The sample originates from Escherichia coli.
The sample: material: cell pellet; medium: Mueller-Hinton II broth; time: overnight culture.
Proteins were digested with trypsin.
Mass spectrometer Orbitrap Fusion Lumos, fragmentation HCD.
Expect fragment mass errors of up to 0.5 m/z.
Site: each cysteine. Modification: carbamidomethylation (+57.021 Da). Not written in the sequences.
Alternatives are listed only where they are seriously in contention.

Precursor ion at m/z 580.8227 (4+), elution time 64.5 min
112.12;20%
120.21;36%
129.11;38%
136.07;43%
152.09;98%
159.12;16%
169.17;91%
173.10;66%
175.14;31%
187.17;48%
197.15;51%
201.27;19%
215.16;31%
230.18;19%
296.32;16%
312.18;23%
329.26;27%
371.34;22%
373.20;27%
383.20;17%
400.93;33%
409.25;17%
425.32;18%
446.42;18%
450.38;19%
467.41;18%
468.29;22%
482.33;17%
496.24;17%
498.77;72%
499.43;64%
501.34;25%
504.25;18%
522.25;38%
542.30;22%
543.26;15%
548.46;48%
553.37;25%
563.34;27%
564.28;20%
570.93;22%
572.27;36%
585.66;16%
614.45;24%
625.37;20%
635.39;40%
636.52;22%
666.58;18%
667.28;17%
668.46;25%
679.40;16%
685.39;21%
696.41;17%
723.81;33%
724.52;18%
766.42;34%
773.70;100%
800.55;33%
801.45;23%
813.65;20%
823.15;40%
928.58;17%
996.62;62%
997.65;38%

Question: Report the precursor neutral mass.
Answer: Using (m/z − 1.00728) × 4, the mass is 2319.262 Da.

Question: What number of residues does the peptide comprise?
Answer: Peptide length = 20 residues.

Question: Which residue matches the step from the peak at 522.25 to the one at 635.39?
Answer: gap=113.14; residue=leucine or isoleucine (L/I); residue mass=113.08

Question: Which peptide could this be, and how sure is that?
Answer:
- SLAHLLMMNDVVPVWLKPTR, probability 99%

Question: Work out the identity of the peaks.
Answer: y1 175.14 | y3 373.20 | y3^2+ 187.17 | y4 501.34 | y5 614.45 | y6 800.55 | y6^2+ 400.93 | y7^2+ 450.38 | y8 996.62 | y8^2+ 498.77 | y9^2+ 548.46 | b2 201.27 | b4 409.25 | b5 522.25 | b6 635.39 | b7 766.42 | b5-18 504.25 | a2 173.10 | immonium W 159.12 | y8 isotope 997.65

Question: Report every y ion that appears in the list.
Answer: y1, y3, y4, y5, y6, y7, y8 and y9.